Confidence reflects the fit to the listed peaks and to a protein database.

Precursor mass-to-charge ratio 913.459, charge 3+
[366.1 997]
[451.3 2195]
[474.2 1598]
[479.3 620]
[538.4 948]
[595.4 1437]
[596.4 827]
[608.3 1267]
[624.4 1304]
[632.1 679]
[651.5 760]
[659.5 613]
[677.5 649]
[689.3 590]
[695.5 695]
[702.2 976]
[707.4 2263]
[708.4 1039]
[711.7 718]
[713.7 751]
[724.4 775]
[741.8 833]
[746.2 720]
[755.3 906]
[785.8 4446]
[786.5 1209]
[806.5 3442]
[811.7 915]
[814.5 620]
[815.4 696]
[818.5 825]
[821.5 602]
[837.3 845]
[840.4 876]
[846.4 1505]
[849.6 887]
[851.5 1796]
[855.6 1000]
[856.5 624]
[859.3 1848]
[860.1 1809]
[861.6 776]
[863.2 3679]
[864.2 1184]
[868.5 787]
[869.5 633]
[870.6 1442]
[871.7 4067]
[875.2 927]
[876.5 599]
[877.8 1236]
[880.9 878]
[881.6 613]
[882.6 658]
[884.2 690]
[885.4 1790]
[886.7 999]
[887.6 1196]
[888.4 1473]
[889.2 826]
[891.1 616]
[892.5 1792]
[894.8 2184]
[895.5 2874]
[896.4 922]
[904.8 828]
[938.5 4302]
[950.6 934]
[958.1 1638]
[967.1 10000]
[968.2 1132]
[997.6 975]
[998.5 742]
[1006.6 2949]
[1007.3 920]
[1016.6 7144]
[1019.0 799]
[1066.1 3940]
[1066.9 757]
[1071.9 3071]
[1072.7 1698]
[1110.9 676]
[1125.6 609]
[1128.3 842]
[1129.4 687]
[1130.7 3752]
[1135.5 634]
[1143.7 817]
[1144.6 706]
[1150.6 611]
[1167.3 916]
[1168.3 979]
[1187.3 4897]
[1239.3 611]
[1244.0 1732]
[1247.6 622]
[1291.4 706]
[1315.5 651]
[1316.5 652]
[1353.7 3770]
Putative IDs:
1) DHIIEVVGSSMPLIGDHQDEDK(tmtpro) (confidence 99%)
Modified residues: a TMTpro tag on K22
Molecular formula: C111[13C]7H189N29[15N]2O41S
Share of listed intensity explained: 43%
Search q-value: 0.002
Protein's organism: Homo sapiens
Precursor neutral mass: 2737.355 Da
Fragment matches: 451.3 [y1]; 695.5 [y3]; 938.5 [y5]; 538.4 [y6²⁺]; 785.8 [y11²⁺]; 851.5 [y12²⁺]; 894.8 [y13²⁺]; 967.1 [y15²⁺]; 1016.6 [y16²⁺]; 1066.1 [y17²⁺]; 1130.7 [y18²⁺]; 1187.3 [y19²⁺]; 1244.0 [y20²⁺]; 366.1 [b3]; 479.3 [b4]; 608.3 [b5]; 707.4 [b6]; 806.5 [b7]; 950.6 [b9]; 677.5 [y3-H2O]; 958.1 [y15-H2O²⁺]; 1150.6 [b11-H2O]; 624.4 [y8²⁺ or b12-H2O²⁺]; 708.4 [b6 iso1]

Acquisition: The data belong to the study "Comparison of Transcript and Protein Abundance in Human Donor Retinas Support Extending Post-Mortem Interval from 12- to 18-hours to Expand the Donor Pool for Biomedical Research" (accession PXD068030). Derived from Homo sapiens. Conditions of this sample: material: retina (macular punch inferior to fovea); mixed in multiplex: post-mortem interval 12 h and 18 h, 7 donors; fraction: high pH fraction 21% acetonitrile. The proteins underwent trypsin digestion. Instrument: Orbitrap Eclipse; fragmentation: CID. Fragment tolerance: 0.5 m/z.